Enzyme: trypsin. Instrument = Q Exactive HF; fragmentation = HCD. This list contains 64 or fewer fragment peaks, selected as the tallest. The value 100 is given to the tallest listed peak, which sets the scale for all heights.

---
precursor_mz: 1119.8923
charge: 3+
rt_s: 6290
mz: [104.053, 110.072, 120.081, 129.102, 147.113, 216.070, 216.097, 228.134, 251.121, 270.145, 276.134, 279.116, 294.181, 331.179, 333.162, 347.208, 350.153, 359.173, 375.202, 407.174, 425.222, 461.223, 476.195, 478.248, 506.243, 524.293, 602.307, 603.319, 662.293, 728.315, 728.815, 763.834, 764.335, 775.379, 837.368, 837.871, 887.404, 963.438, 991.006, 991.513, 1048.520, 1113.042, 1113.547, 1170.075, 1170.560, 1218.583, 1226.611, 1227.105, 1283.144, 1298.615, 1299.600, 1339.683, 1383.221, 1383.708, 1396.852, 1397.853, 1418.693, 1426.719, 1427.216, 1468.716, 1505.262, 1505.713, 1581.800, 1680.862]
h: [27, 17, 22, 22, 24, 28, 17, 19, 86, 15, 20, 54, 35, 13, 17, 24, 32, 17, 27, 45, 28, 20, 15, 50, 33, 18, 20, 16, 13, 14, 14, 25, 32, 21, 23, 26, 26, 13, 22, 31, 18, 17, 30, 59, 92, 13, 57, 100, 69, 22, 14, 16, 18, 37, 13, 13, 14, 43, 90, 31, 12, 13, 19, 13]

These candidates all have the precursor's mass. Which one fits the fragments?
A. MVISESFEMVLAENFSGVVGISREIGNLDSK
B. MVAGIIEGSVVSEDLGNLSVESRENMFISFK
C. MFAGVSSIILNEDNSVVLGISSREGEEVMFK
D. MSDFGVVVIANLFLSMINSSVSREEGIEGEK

C
Matches among the b and y ions: 2 for A, 3 for B, 19 for C and 3 for D.

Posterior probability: 99%
Annotation: y22²⁺ iso1 = 1227.105 | y26²⁺ iso1 = 1427.216 | a2 = 251.121 | y23²⁺ = 1283.144 | y22²⁺ = 1226.611 | b2 = 279.116 | a5 = 478.248 | b4 = 407.174 | y26²⁺ = 1426.719 | y2 = 294.181 | b5 = 506.243 | b3 = 350.153 | y13 = 1468.716 | y18²⁺ iso1 = 991.513 | y20²⁺ iso1 = 1113.547 | y3 = 425.222 | FAGV internal = 375.202 | immonium M = 104.053 | y1 = 147.113 | y18²⁺ = 991.006 | y1-H2O = 129.102 | immonium F = 120.081 | y11 = 1298.615 | b8-H2O = 775.379 | FAG internal = 276.134 | y14 = 1581.800 | LN internal = 228.134 | y4 = 524.293 | y19²⁺ = 1048.520 | y20²⁺ = 1113.042 | y24²⁺ = 1339.683 | b7-H2O = 662.293 | y15 = 1680.862